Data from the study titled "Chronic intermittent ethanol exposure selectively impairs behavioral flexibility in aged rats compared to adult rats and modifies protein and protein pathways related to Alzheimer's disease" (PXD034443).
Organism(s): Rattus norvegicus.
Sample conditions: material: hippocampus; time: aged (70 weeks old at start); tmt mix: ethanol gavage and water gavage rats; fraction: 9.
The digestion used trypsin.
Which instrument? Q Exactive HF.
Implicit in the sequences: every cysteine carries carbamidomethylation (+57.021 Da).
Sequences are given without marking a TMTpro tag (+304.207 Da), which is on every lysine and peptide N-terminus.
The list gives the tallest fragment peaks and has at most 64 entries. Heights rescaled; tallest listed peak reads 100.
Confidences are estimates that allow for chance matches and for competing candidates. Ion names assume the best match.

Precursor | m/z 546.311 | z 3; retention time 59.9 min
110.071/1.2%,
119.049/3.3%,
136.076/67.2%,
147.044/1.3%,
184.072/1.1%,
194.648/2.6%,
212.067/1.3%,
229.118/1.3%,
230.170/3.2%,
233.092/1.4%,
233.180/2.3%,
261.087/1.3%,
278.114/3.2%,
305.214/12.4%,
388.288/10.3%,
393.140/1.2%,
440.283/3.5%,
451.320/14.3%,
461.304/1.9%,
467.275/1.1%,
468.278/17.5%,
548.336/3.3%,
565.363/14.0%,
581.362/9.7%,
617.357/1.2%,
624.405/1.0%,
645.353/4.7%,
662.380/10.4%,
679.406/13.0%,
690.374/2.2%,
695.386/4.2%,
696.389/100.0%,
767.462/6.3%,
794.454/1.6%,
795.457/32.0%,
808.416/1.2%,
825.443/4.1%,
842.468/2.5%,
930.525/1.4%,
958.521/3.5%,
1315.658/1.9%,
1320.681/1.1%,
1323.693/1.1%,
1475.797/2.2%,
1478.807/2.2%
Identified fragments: 451.320 [y1]; 565.363 [y2]; 679.406 [y3]; 842.468 [y4]; 468.278 [b1]; 581.362 [b2]; 696.389 [b3]; 795.457 [b4]; 958.521 [b5]; 548.336 [y2-17]; 662.380 [y3-17]; 825.443 [y4-17]; 440.283 [a1]; 767.462 [a4]; 930.525 [a5]; 229.118 [int(LD)]; 278.114 [int(YN)]; 136.076 [imm(Y)]; 305.214 [tag ion]
ID: YLDVYNNK, confident
Mods: only the fixed ones; Elemental formula: C63[13C]14H119N13[15N]4O21; Monoisotopic mass: 1635.9118 Da; Bonds covered: 7 of 7; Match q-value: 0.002; Termini: one end was not made by the enzyme